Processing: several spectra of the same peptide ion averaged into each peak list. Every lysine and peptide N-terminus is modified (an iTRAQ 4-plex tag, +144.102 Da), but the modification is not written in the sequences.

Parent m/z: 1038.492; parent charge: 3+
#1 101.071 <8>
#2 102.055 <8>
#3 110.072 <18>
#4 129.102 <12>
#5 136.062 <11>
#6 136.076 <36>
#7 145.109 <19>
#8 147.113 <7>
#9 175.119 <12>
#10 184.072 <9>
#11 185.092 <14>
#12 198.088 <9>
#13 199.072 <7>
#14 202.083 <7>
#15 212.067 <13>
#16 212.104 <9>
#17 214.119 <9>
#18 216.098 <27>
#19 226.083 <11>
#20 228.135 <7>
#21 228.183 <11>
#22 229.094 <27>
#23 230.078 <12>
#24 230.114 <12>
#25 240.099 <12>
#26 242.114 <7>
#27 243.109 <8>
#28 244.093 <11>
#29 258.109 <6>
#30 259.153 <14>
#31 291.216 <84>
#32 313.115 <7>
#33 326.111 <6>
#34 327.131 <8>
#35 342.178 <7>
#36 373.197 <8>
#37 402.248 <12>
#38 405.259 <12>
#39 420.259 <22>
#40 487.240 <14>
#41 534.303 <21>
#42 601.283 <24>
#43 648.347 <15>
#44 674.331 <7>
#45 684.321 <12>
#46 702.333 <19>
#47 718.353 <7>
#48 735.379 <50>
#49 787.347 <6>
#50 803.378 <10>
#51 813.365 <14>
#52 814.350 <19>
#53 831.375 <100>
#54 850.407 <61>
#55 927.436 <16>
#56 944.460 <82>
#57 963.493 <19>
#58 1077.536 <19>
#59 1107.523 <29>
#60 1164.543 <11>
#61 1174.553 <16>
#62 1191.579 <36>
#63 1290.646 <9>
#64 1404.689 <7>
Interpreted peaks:
291.216	y1
420.259	y2
534.303	y3
648.347	y4
735.379	y5
850.407	y6
963.493	y7
1077.536	y8
1191.579	y9
1290.646	y10
1404.689	y11
259.153	b1
373.197	b2
487.240	b3
601.283	b4
702.333	b5
831.375	b6
944.460	b7
1107.523	b8
1164.543	b9
402.248	y2-H2O
718.353	y5-NH3
1174.553	y9-NH3
684.321	b5-H2O
813.365	b6-H2O
814.350	b6-NH3
927.436	b7-NH3
674.331	a5
803.378	a6
184.072	internal SN-H2O
198.088	internal NT-H2O
202.083	internal SN
212.104	internal TQ-H2O
214.119	internal NV
216.098	internal NT
226.083	internal NE-H2O
228.135	internal NI
229.094	internal NN
230.114	internal TQ
243.109	internal QN
244.093	internal NE
342.178	internal NNI
101.071	Imm-Q
102.055	Imm-E
136.076	Imm-Y
145.109	tag ion
Shortlist: {"NNNNTEIYGTTQNTNVNNIDSNNEK": "very strong"}
PTMs: only the fixed ones
Explained intensity: 84%
Bond coverage: 20 of 24

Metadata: Sample source (organism): Plasmodium falciparum. MS/MS fragmentation: HCD.